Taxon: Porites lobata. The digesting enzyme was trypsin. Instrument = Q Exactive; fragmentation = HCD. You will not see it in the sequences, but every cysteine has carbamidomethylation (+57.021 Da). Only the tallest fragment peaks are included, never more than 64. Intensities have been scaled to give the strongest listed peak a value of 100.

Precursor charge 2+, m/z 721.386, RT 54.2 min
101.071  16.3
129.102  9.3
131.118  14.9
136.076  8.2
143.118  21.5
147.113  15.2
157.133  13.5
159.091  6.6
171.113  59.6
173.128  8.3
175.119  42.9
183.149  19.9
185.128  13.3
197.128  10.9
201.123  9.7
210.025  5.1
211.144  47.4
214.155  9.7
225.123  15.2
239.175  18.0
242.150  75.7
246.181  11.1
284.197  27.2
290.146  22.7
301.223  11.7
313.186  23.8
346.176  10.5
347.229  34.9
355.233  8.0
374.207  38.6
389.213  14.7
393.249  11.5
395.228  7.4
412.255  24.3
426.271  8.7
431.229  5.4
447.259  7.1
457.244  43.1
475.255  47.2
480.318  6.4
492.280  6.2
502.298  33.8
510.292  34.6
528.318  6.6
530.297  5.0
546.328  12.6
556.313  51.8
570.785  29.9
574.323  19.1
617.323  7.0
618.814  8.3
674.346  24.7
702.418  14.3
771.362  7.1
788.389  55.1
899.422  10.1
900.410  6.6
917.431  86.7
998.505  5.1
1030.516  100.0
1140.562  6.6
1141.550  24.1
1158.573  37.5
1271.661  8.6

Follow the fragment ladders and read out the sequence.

The 2+ precursor at m/z 721.386 corresponds to a neutral mass of 1440.757 Da.

Reading from the C-terminal end, the y series starts at water plus a proton (19.018):
y1 175.119: +156.101 = R
y2 290.146: +115.027 = D
y3 389.213: +99.067 = V
y4 502.298: +113.085 = L/I
y5 617.323: +115.025 = D
y6 674.346: +57.023 = G
y7 788.389: +114.043 = N
y8 917.431: +129.042 = E
y9 1030.516: +113.085 = L/I
y10 1158.573: +128.057 = Q
y11 1271.661: +113.088 = L/I
The gap from the last y ion to the whole peptide (MH+) is 170.10, which corresponds to a mass that would fit A + V, or G + L/I

From the N-terminus, the b series, with one proton (1.007) as its origin:
b2 171.113: +170.106 = a mass that would fit A + V, or G + L/I
b3 284.197: +113.084 = L/I
b4 412.255: +128.058 = Q

From these steps alone: {170.106}LQLENGDLVDR. L = Leu or Ile.

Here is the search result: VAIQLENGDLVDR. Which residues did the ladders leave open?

Gap 170.106 -> VA (170.106)
Calculated mass 1440.757 Da; observed 1440.757 Da.

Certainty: near certain, 99%
Assignments: y9 = 1030.516; y8 = 917.431; int. IQ = 242.150; b2 = 171.113; y7 = 788.389; y1 = 175.119; y10 = 1158.573; y4 = 502.298; y10-H2O++ = 570.785; b3 = 284.197; y6 = 674.346; b4 = 412.255; y10-NH3 = 1141.550; int. AIQ = 313.186; y2 = 290.146; a2 = 143.118; imm. Q = 101.071; y3 = 389.213; int. AI-CO = 157.133; int. AI = 185.128; y8-H2O = 899.422; int. IQ-CO = 214.155; int. AIQL = 426.271; y11 = 1271.661; int. IQL = 355.233; b4-NH3 = 395.228; y7-NH3 = 771.362; y5 = 617.323; y8-NH3 = 900.410; y10-H2O = 1140.562